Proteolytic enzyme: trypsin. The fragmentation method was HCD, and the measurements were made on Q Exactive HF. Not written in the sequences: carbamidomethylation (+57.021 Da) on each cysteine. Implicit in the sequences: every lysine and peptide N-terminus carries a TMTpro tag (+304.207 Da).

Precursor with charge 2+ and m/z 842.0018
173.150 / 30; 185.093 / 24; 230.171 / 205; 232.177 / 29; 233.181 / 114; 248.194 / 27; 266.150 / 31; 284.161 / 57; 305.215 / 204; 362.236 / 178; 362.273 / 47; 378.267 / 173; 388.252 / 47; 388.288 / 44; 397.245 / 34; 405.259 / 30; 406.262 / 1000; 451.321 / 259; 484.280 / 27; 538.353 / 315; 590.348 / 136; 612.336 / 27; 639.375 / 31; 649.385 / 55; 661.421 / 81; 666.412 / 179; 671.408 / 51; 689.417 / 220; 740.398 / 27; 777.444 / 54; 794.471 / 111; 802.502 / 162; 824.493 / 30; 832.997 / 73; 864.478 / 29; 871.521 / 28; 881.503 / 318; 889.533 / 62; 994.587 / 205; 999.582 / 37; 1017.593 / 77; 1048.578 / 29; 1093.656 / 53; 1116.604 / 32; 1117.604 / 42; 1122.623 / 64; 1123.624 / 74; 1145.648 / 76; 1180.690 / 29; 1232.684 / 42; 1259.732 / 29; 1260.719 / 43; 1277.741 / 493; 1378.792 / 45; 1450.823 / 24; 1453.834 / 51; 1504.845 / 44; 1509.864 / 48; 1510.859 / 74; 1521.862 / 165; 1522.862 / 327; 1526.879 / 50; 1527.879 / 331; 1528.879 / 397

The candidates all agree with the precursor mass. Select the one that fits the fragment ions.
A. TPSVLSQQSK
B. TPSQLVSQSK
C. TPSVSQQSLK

(A)
Count of matched b and y ions: 18 for A, 12 for B and 10 for C.

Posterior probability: 99%
What each peak is:
internal PS	185.09
internal PSV-H2O	266.15
internal PSV	284.16
intact tag	305.22
a1	378.27
internal PSVL	397.25
b1	406.26
y1	451.32
internal PSVLS	484.28
y2	538.35
b3	590.35
internal PSVLSQ	612.34
y9++	639.38
y3-NH3	649.39
a4	661.42
y3	666.41
b4-H2O	671.41
b4	689.42
y4-NH3	777.44
y4	794.47
b5	802.50
p-H2O++	833.00
y5-NH3	864.48
b6-H2O	871.52
y5	881.50
b6	889.53
y6	994.59
b7-H2O	999.58
b7	1017.59
y7	1093.66
b8	1145.65
y8	1180.69
b9	1232.68
y9-H2O	1259.73
y9-NH3	1260.72
y9	1277.74